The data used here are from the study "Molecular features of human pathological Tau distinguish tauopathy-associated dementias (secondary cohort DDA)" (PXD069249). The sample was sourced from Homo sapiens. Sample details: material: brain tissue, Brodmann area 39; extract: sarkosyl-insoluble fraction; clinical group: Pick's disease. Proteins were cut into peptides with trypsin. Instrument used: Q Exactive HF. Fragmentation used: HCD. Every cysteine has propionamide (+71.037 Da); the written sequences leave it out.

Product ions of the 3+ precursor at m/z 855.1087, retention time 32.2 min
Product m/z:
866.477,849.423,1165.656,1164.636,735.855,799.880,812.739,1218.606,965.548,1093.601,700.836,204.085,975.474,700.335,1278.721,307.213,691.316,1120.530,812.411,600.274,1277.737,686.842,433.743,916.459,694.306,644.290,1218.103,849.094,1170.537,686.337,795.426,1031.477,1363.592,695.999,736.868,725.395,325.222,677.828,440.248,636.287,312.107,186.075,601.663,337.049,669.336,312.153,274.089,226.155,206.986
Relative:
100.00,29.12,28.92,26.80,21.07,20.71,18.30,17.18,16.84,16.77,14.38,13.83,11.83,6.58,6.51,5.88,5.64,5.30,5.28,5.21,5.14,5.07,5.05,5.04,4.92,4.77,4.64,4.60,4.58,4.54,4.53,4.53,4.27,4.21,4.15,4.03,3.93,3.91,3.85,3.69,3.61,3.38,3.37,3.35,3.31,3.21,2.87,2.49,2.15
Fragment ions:
b2 226.16
b3-H2O 307.21
internal PVD 312.15
b3 325.22
y8^2 433.74
b4 440.25
b11^2 700.34
b12^2 735.86
b13^2 799.88
y21^3 812.41
precursor-H2O^3 849.09
b14^2 849.42
y8 866.48
y9 965.55
b8 975.47
y10 1093.60
y11 1164.64
y21^2 1218.10
y12 1277.74
Top candidate: KPVDEYKDCHLAQVPSHTVVAR (confidence 0.90)
PTMs: only the fixed ones | Chemical formula: C112H179N33O34S | Monoisotopic mass: 2562.3013 Da | Share of listed intensity explained: 60% | Bond coverage: 10 of 21 | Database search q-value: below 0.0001 | Taxon: Homo sapiens | Precursor neutral mass: 2562.304 Da | Stretches of unproven order: E5-D8, C9-H10, P15-R22